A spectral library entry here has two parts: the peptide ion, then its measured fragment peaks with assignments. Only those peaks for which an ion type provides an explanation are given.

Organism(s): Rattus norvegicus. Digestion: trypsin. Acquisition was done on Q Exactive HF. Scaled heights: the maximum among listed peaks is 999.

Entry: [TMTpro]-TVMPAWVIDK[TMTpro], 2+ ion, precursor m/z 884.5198
1) 1768.031 999 = p
2) 636.371 735 = b3
3) 1132.669 588 = y7
4) 505.330 458 = b2
5) 451.320 431 = y1
6) 679.431 316 = y3
7) 406.262 308 = b1
8) 804.461 271 = b5
9) 1089.609 256 = b7
10) 566.347 247 = y2
11) 990.539 216 = b6
12) 778.499 211 = y4
13) 964.579 176 = y5
14) 1317.721 169 = b9
15) 1263.709 159 = y8
16) 305.214 140 = tag ion
17) 962.545 123 = a6
18) 1202.692 121 = b8
19) 608.376 103 = a3
20) 355.177 85 = int(PAW)
21) 454.245 84 = int(PAWV)
22) 1362.779 78 = y9
23) 477.335 74 = a2
24) 487.320 72 = b2-H2O
25) 972.533 62 = b6-H2O
26) 159.092 56 = immonium W
27) 1035.616 52 = y6
28) 378.267 43 = a1
29) 682.356 43 = int(PAWVID)
30) 618.365 42 = b3-H2O
31) 733.424 29 = b4
32) 1061.615 25 = a7
33) 169.097 25 = int(PA)
34) 1114.661 18 = y7-H2O
35) 486.215 13 = int(MPAW)
Confidence: very strong

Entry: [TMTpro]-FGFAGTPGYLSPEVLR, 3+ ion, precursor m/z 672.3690
1) 1130.621 999 = y10
2) 700.399 868 = y6
3) 1033.568 691 = y9
4) 656.373 670 = b3
5) 813.483 652 = y7
6) 784.431 597 = b5
7) 613.367 592 = y5
8) 727.410 478 = b4
9) 885.479 446 = b6
10) 976.546 306 = y8
11) 136.076 306 = immonium Y
12) 155.081 303 = int(PG)
13) 318.145 302 = int(PGY)
14) 509.304 279 = b2
15) 857.483 190 = a6
16) 120.081 187 = immonium F
17) 628.378 167 = a3
18) 175.119 150 = y1
19) 867.468 147 = b6-H2O
20) 452.283 132 = b1
21) 1021.542 103 = b8-H2O
22) 1039.553 82 = b8
23) 596.340 77 = y5-NH3
24) 387.272 73 = y3
25) 326.171 57 = int(PEV)
26) 699.416 55 = a4
27) 518.261 54 = int(PGYLS)
28) 227.103 53 = int(PE)
29) 305.214 45 = tag ion
30) 424.288 44 = a1
31) 159.076 44 = int(GT)
32) 249.160 39 = int(YL-CO)
33) 683.372 36 = y6-NH3
34) 1270.680 35 = y12-H2O
35) 431.229 35 = int(PGYL)
36) 314.134 34 = int(SPE)
37) 516.314 34 = y4
38) 1112.608 34 = y10-H2O
39) 1113.597 33 = y10-NH3
40) 288.203 32 = y2
41) 212.103 22 = int(AGT-H2O)
42) 413.203 22 = int(SPEV)
43) 277.155 21 = int(YL)
44) 795.473 21 = y7-H2O
45) 682.387 21 = y6-H2O
46) 1202.615 20 = b9
47) 199.108 19 = int(TP)
48) 370.245 18 = y3-NH3
49) 439.255 18 = int(PEVL)
50) 271.177 17 = y2-NH3
51) 201.123 15 = int(LS)
52) 958.532 15 = y8-H2O
53) 350.704 15 = y6^2
54) 230.113 14 = int(AGT)
55) 181.097 14 = int(TP-H2O)
56) 158.092 14 = y1-NH3
57) 1016.546 14 = y9-NH3
58) 1288.691 13 = y12
59) 185.092 12 = int(SP)
60) 756.436 12 = a5
61) 377.181 12 = int(FAGT)
62) 1015.557 11 = y9-H2O
63) 213.160 11 = int(VL)
Confidence: very strong

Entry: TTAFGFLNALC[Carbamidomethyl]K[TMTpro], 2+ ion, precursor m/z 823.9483
1) 611.351 999 = y2
2) 451.320 718 = y1
3) 724.435 710 = y3
4) 909.514 675 = y5
5) 120.081 560 = immonium F
6) 795.472 481 = y4
7) 1022.599 360 = y6
8) 305.214 324 = tag ion
9) 256.129 318 = b3-H2O
10) 185.092 272 = b2-H2O
11) 1226.692 173 = y8
12) 460.220 122 = b5-H2O
13) 892.489 109 = y5-NH3
14) 1169.666 101 = y7
15) 352.165 97 = int(FGF)
16) 276.134 95 = int(AFG)
17) 299.171 90 = int(LNA)
18) 607.286 90 = b6-H2O
19) 274.139 87 = b3
20) 203.103 72 = b2
21) 1373.758 59 = y9
22) 175.108 56 = a2
23) 478.229 49 = b5
Confidence: very strong